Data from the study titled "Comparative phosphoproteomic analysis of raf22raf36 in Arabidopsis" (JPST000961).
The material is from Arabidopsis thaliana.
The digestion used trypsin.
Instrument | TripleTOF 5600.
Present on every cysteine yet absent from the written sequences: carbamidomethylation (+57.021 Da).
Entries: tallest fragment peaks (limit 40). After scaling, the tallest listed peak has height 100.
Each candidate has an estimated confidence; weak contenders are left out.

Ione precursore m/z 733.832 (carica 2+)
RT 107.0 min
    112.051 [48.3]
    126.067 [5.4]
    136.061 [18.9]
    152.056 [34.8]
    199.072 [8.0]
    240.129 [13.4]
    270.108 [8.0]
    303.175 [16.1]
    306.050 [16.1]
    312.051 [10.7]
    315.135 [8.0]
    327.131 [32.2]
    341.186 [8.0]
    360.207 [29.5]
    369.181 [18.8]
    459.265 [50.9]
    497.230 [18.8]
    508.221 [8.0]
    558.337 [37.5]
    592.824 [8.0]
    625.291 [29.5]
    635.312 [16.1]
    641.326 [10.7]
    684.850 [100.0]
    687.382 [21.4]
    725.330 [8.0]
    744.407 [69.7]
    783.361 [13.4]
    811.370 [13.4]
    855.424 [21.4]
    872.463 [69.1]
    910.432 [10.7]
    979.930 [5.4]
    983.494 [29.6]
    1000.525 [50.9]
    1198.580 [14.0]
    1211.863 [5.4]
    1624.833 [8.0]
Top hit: VAS(ph)EQQGEVVGQR
Confidence: 0.99
Not ruled out: nothing close
Modified residues: phosphorylation on S3
Intensity explained: 70%
Cleavages seen: 8 of 12
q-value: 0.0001
Order taken from the database: V1-E4, Q12-R13
Peak annotations: [(303.175, "y(2)+"), (360.207, "y(3)+"), (369.181, "b(4)-H3PO4+"), (459.265, "y(4)+"), (497.230, "b(5)-H3PO4+"), (558.337, "y(5)+"), (625.291, "b(6)-H3PO4+"), (635.312, "y(12)-H3PO4++"), (684.850, "precursor-H3PO4++"), (687.382, "y(6)+"), (725.330, "precursor-NH3++"), (744.407, "y(7)+"), (811.370, "b(8)-H3PO4+"), (855.424, "y(8)-NH3+"), (872.463, "y(8)+"), (910.432, "b(9)-H3PO4+"), (983.494, "y(9)-NH3+"), (1000.525, "y(9)+"), (1198.580, "y(11)-H3PO4+")]